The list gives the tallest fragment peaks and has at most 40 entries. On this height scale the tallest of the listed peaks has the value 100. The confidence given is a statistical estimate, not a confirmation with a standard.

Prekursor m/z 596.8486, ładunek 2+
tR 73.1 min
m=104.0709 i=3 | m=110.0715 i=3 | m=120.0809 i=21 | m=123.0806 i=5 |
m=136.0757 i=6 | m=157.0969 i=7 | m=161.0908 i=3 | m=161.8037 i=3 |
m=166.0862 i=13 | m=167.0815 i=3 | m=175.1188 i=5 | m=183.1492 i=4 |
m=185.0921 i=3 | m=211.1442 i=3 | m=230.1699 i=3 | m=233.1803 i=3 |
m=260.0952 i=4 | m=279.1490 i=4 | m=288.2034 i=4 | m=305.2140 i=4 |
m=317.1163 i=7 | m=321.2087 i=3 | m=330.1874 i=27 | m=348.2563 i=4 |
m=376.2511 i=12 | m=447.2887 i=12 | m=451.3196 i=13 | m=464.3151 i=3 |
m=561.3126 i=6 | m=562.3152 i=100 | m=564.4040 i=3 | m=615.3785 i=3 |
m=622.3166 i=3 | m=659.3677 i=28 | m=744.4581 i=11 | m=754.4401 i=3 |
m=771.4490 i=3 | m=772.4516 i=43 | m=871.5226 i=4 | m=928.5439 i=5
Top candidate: [TMTpro]-AADPLVGVF (99%)
Formula: C50[13C]7H90N10[15N]2O15
Matched intensity: 69%
Bonds covered: 8 of 8
Source protein: Phosphatidylinositol 5-phosphate 4-kinase type-2 gamma (PIP4K2C, Q8TBX8)
Location: 43-51
Organism: Homo sapiens
Assigned peaks: 562.32 -> b3 | 772.45 -> b5 | 659.37 -> b4 | 120.08 -> immonium F | 166.09 -> y1 | 376.25 -> b1 | 447.29 -> b2 | 744.46 -> a5 | 157.10 -> int(VG) | 928.54 -> b7 | 305.21 -> cleaved tag | 183.15 -> int(PL-CO) | 348.26 -> a1 | 871.52 -> b6 | 754.44 -> b5-H2O | 211.14 -> int(PL)

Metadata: Species sampled: Homo sapiens. Sample conditions: strain: PC3; fraction: 8. Digestion enzyme: trypsin. How were the spectra acquired? On Q Exactive, using HCD.